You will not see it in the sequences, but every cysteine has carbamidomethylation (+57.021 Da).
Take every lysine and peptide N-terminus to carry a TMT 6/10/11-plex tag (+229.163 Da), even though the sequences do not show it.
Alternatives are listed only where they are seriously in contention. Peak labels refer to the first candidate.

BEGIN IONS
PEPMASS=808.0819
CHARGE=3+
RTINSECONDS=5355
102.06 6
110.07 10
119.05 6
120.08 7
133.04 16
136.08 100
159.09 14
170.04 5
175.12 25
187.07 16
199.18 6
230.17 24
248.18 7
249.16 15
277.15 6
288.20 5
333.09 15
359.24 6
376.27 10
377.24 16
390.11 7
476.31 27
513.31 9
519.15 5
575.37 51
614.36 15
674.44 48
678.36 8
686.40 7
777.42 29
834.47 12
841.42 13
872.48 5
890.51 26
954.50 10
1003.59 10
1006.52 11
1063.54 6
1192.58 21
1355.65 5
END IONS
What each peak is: 136.08 -> Y immonium, 575.37 -> b3, 674.44 -> b4, 777.42 -> y7-CH4SO, 476.31 -> b2, 890.51 -> y8-CH4SO, 175.12 -> y1, 230.17 -> intact tag, 1192.58 -> b9, 187.07 -> int GE, 377.24 -> b1, 133.04 -> C(cam) immonium, 614.36 -> y6-CH4SO, 333.09 -> int CGD, 249.16 -> int YI-CO, 841.42 -> y7, 834.47 -> b5, 1006.52 -> b7, 954.50 -> y8, 1003.59 -> y9-CH4SO, 513.31 -> y5-CH4SO, 678.36 -> y6, 120.08 -> F immonium, 390.11 -> int CGDG, 1063.54 -> b8, 102.06 -> E immonium, 359.24 -> y3, 277.15 -> int YI, 1355.65 -> b10, 288.20 -> y2
Interpretation: FVVVCGDGEYIIYTAM(ox)ALR
Chance of being right: 99%
Modified residues: oxidation on M16 | Chemical formula: C107[13C]4H173N24[15N]O31S2 | Calculated mass: 2421.2275 Da | Bond coverage: 15 of 18 | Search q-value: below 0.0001 | Measured neutral mass: 2421.224 Da | Residues whose order the peaks leave open: G6-D7, T14-M16

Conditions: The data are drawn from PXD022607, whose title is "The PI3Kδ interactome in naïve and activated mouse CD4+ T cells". Sample: Mus musculus. Enzyme used for proteolysis: trypsin. Mass spectrometer Q Exactive Plus, fragmentation HCD.